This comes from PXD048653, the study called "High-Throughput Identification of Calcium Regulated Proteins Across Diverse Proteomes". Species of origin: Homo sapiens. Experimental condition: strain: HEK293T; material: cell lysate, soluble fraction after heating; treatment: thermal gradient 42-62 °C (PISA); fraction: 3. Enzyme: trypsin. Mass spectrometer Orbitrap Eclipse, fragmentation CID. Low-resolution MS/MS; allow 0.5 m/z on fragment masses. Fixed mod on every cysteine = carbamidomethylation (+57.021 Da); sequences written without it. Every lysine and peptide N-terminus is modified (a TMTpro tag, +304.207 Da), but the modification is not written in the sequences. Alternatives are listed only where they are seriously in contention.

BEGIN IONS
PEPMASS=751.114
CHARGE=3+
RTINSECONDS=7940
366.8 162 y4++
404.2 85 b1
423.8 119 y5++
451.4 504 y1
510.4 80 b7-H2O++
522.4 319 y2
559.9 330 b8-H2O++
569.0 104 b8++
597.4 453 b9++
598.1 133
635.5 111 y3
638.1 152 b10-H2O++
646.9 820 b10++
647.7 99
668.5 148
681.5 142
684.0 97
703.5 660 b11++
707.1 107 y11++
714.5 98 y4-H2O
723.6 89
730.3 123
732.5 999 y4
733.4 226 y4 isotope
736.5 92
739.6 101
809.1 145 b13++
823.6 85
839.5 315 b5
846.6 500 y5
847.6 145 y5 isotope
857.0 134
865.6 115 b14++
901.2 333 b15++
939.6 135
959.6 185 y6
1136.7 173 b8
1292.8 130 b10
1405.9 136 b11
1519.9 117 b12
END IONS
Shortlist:
#1 VFNSSPTVGVINPLAK (99%)
Formula: C91[13C]14H173N21[15N]4O28
Monoisotopic mass: 2250.3233 Da
Intensity explained: 85%
Bond coverage: 10 of 15
Measured neutral mass: 2250.320 Da
Residues the ladder does not order: F2-S5, P6-V8